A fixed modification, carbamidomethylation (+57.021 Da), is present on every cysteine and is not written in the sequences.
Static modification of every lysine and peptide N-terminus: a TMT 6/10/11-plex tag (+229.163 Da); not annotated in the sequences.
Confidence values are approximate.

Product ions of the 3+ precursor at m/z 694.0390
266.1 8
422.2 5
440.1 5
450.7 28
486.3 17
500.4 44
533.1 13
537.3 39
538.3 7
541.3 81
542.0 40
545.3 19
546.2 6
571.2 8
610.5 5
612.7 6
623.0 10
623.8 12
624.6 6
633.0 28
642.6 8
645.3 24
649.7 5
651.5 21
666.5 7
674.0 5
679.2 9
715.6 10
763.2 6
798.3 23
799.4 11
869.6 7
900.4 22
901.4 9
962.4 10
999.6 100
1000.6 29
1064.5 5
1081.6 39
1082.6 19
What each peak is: 537.3: y5, 651.5: y6 +N, 798.3: y7 +F, 1081.6: y10 +PSV, 541.3: y10(2+), 900.4: b6, 450.7: b6(2+), 999.6: b7 +V, 500.4: b7(2+), 715.6: b11(2+), 1064.5: y10-NH3, 610.5: y12-H2O(2+), 633.0: b10-H2O(2+), 538.3: y5 M+1, 799.4: y7 M+1, 901.4: b6 M+1, 1000.6: b7 M+1, 1082.6: y10 M+1
Suggested sequence: LNEQEGVPSVFNPPPAR
How sure: fairly high, 90%
Mods: only the fixed ones | Elemental formula: C90[13C]4H147N24[15N]O28 | Precursor mass error: -0.0 ppm | Intensity explained: 69% | Bond coverage: 5 of 16 | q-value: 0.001 | Source protein: FAS-associated factor 2 (Faf2, Q3TDN2) | Location: 51-67 | Protein's organism: Mus musculus | Measured neutral mass: 2079.095 Da | Order taken from the database: L1-G6, P8-V10, P13-R17

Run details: Species in the dataset: Homo sapiens and Mus musculus. Recorded for this sample: material: sorted blood reticulocytes; method: TMT multiplexed, SPS-MS3 with FAIMS; fraction: BPRP fraction 04. The protease here was trypsin. These are CID spectra. MS2 resolution: low (0.5 m/z tolerance).